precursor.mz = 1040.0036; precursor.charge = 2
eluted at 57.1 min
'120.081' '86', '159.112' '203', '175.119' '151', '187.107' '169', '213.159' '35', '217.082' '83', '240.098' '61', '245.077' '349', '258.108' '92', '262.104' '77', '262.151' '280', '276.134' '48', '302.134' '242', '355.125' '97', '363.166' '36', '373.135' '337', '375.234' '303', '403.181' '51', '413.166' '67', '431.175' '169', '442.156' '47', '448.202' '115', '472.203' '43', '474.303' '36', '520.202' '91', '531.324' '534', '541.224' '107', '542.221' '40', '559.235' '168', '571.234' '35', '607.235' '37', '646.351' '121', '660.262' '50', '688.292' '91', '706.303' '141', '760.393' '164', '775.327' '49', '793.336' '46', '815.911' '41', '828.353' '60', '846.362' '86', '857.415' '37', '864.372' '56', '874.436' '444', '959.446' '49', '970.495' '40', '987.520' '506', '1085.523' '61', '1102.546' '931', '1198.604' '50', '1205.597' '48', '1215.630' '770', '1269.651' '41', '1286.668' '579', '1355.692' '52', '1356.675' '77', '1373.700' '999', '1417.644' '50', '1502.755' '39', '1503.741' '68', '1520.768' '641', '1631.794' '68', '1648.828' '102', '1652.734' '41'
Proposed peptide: SVDEQFSALDLNNDGVLSR - 99%
Chemical formula: C87H139N25O34
Precursor error: +0.5 ppm
Matched intensity: 94%
Backbone bonds with an ion: 17 of 18
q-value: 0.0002
Species: Glycine max
Neutral mass: 2077.993 Da
Order taken from the database: S1-V2
Ion assignments: 120.081 (imm(F)); 159.112 (a2); 175.119 (y1); 187.107 (b2); 213.159 (int. VL); 217.082 (int. DE-CO); 240.098 (int. EQ-H2O); 245.077 (int. DE); 258.108 (int. EQ); 262.151 (y2); 276.134 (int. QF); 302.134 (b3); 355.125 (int. DEQ-H2O); 363.166 (int. QFS); 373.135 (int. DEQ); 375.234 (y3); 403.181 (a4); 413.166 (b4-H2O); 431.175 (b4); 472.203 (int. VDEQ); 474.303 (y4); 520.202 (int. DEQF); 531.324 (y5); 541.224 (b5-H2O); 559.235 (b5); 646.351 (y6); 688.292 (b6-H2O); 706.303 (b6); 760.393 (y7); 775.327 (b7-H2O); 793.336 (b7); 815.911 (y15-H2O++); 846.362 (b8-H2O); 857.415 (y8-NH3); 864.372 (b8); 874.436 (y8); 959.446 (b9-H2O); 970.495 (y9-NH3); 987.520 (y9); 1085.523 (y10-NH3); 1102.546 (y10); 1198.604 (y11-NH3); 1215.630 (y11); 1269.651 (y12-NH3); 1286.668 (y12); 1355.692 (y13-H2O); 1356.675 (y13-NH3); 1373.700 (y13); 1502.755 (y14-H2O); 1503.741 (y14-NH3); 1520.768 (y14); 1631.794 (y15-NH3); 1648.828 (y15)

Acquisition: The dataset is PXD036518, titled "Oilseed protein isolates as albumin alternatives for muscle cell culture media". The sample: organism: Glycine max; material: soybean protein isolate; extract: alkaline extraction, acid precipitation, soluble at pH 7.2, ultrafiltration 3 kDa. For digestion, trypsin was used. Mass spectrometer: Orbitrap Exploris 480. Fragmentation method: HCD.